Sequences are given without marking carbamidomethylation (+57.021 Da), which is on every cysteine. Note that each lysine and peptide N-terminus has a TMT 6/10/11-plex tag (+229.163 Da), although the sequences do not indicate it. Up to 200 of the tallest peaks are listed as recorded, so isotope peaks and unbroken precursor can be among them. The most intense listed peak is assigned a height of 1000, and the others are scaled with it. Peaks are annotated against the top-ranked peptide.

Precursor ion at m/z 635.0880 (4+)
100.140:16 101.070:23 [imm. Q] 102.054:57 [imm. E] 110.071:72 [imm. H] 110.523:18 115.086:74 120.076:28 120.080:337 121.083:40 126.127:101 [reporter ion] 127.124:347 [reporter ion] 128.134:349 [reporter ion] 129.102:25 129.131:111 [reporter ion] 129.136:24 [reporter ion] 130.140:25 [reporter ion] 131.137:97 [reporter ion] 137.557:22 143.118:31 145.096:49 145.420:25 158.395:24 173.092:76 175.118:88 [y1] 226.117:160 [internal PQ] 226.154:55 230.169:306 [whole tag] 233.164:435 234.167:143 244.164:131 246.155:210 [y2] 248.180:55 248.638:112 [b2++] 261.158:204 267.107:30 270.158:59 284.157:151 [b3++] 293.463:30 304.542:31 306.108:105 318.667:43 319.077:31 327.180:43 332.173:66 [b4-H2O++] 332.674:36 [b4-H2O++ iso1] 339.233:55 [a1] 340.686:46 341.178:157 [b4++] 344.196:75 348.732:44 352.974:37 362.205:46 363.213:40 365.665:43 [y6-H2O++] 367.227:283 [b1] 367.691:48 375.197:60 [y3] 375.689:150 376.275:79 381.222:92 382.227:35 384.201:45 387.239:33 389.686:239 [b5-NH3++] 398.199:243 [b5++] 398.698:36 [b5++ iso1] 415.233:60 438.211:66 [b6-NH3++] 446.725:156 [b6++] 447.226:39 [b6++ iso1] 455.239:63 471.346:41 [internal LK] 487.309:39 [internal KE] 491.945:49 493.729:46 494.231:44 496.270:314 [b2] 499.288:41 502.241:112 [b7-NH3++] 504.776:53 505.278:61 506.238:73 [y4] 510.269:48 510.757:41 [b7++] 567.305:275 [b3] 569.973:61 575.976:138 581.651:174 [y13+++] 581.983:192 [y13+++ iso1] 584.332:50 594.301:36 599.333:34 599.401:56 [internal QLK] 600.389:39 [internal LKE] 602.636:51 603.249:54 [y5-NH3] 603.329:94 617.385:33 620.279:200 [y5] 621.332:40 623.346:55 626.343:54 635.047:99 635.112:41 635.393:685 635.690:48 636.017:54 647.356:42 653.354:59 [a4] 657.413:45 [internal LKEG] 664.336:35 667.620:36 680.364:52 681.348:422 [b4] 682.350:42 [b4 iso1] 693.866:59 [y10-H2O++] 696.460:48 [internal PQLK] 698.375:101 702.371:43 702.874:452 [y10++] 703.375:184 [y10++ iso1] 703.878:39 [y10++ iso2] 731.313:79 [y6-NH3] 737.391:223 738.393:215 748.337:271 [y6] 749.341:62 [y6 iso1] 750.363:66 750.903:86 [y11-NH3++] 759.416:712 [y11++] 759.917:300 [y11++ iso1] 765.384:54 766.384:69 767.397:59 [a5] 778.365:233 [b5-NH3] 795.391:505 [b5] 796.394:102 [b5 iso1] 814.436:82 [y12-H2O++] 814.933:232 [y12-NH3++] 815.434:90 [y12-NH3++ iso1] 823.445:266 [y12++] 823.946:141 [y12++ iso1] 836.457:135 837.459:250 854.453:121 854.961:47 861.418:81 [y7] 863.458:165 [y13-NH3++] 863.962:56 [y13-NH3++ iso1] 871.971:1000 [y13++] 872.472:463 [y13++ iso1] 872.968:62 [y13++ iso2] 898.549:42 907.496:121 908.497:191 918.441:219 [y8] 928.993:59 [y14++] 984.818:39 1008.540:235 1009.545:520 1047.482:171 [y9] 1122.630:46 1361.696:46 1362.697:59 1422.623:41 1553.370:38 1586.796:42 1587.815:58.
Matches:
* HEANNPQLKEGLQNMEAR: 0.99
Modified residues: only the fixed ones; Chemical formula: C101[13C]8H179N31[15N]2O34S; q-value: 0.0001; From protein: Stress-induced-phosphoprotein 1 (STIP1, A0ABI8AM07); Observed mass: 2536.323 Da

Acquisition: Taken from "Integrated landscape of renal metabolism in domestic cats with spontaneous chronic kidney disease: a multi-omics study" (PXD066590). The biological material was derived from Felis catus. Recorded for this sample: material: kidney cortex. Proteolysis: trypsin. Spectra were acquired on Orbitrap Fusion Lumos.